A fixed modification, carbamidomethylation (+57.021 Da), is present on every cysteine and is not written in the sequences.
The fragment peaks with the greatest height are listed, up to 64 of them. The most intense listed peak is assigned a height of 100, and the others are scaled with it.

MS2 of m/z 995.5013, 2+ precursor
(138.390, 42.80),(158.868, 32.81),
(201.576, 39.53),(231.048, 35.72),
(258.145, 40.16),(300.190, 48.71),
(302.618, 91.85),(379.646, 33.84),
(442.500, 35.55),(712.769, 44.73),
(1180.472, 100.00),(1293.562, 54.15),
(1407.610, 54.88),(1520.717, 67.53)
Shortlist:
#1 LVSLGLNIDEEAETTEEK | 0.90
Molecular formula: C84H140N20O35
Monoisotopic mass: 1988.9790 Da
Mass error: +4.5 ppm
Intensity explained: 51%
Observed mass: 1988.988 Da
Explained peaks:
258.145 y2-H2O
300.190 b3
1180.472 y10
1293.562 y11
1407.610 y12
1520.717 y13

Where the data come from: Sampled organism(s): Aspergillus brasiliensis CBS 101740. Conditions of this sample: strain: CBS 101740; material: conidia; treatment: untreated control; dose: 0 J/cm2. Enzyme: trypsin. Instrument: Q Exactive HF.